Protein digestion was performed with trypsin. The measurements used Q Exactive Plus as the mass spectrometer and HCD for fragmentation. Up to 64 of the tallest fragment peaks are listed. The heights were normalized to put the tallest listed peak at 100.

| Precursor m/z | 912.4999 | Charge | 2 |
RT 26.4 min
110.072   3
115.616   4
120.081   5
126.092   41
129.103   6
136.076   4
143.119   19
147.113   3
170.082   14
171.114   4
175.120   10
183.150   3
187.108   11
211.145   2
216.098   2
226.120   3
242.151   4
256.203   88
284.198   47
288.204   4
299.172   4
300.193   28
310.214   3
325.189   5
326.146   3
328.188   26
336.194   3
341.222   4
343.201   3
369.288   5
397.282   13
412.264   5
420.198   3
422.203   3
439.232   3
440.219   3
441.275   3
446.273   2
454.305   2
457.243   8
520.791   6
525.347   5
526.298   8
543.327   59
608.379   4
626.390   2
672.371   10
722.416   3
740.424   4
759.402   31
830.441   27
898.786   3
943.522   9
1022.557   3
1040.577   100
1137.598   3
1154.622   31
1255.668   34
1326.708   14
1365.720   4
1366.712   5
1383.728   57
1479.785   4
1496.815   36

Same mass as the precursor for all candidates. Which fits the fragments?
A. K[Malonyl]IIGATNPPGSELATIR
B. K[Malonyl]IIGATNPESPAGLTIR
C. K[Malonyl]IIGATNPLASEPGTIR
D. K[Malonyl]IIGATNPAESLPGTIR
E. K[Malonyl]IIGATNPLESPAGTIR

Candidate C. The b and y ions that match come to 12 for A, 12 for B, 17 for C, 14 for D and 14 for E.

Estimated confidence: 99%
Fragment matches: 175.12 is y1, 288.20 is y2, 446.27 is y4, 543.33 is y5, 672.37 is y6, 759.40 is y7, 830.44 is y8, 943.52 is y9, 1040.58 is y10, 520.79 is y10 2+, 1154.62 is y11, 1255.67 is y12, 1326.71 is y13, 1383.73 is y14, 1496.82 is y15, 328.19 is b2, 441.28 is b3, 526.30 is y5-NH3, 1137.60 is y11-NH3, 1365.72 is y14-H2O, 1366.71 is y14-NH3, 1479.79 is y15-NH3, 187.11 is a1, 300.19 is a2, 143.12 is internal IG-CO, 171.11 is internal IG, 183.15 is internal PL-CO, 211.15 is internal PL, 216.10 is internal TN, 242.15 is internal IGA, 284.20 is internal IIG, 325.19 is internal NPL, 343.20 is internal IGAT